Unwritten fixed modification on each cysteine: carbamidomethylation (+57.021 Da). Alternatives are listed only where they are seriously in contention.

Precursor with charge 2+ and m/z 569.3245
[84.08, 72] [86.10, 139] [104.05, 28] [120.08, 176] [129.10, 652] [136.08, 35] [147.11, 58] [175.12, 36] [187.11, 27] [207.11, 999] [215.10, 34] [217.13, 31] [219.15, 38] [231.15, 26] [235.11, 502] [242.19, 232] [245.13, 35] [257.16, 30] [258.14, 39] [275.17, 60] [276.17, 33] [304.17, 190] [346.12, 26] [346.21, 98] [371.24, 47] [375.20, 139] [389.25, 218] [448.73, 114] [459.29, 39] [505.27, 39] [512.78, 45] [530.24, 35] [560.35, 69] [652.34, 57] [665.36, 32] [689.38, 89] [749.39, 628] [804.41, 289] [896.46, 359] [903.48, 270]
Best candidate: IKFPFAASTR
Estimated probability: 0.99
Mods: none | Precursor mass error: +0.2 ppm | Source protein: Large ribosomal subunit protein eL14 (PSYICH_LOCUS13605, A0A9P0D647) | Position in protein: 95-104 | Taxon: Psylliodes chrysocephalus
Fragment ions: imm(K-NH3) 84.08, imm(L/I) 86.10, imm(F) 120.08, y1 175.12, b2 242.19, y2 276.17, b3-H2O 371.24, y7²⁺ 375.20, b3 389.25, y8²⁺ 448.73, y5 505.27, y9²⁺ 512.78, y6 652.34, y7 749.39, y8 896.46
Likely also present: SFVDETLAQK, 2+, precursor 569.29. Ions: y1 147.11, b2 235.11, y2 275.17, y3 346.21, y4 459.29, y6 689.38, y7 804.41, y8 903.48

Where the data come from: The sample was taken from Psylliodes chrysocephalus. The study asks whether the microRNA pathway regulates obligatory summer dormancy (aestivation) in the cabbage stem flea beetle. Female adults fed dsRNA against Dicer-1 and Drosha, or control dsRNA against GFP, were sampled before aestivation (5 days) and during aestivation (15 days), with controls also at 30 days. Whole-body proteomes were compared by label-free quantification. Experimental condition: material: whole body, adult females (pool of 4). The digestion used trypsin. Peptides were fragmented with HCD and the spectra were recorded on Q Exactive.